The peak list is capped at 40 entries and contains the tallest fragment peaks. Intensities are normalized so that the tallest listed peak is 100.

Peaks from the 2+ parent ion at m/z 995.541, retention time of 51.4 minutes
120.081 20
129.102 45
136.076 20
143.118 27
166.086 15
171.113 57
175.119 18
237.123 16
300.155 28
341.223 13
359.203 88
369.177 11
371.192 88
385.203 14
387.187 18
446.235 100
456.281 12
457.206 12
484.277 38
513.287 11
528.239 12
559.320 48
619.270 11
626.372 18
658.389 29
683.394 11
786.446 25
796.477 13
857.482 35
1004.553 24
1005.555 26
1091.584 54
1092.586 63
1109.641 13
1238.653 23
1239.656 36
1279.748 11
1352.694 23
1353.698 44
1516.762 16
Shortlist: {"AVEAIKPGMVLGLGTGSTAAF": "probable, 90%"}
PTMs: none | Intensity explained: 27% | Cleavages seen: 8 of 20 | Order taken from the database: A1-V2, K6-L11, G12-L13, G14-A19
Fragment matches:
- Imm-F, 120.081
- a_2, 143.118
- y_1, 166.086
- b_2, 171.113
- y_2, 237.123
- b_3, 300.155
- b_4, 371.192
- a_5, 456.281
- b_5, 484.277
- b_11, 1109.641
- b_13, 1279.748

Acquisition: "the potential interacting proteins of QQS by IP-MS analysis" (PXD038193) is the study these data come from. Source species: Arabidopsis thaliana. Conditions of this sample: material: anthers; time: flower stage 12-15; genotype: wild type; extract: anti-FLAG immunoprecipitation. Cleavage enzyme: trypsin. Note that the data were acquired on LTQ with HCD fragmentation.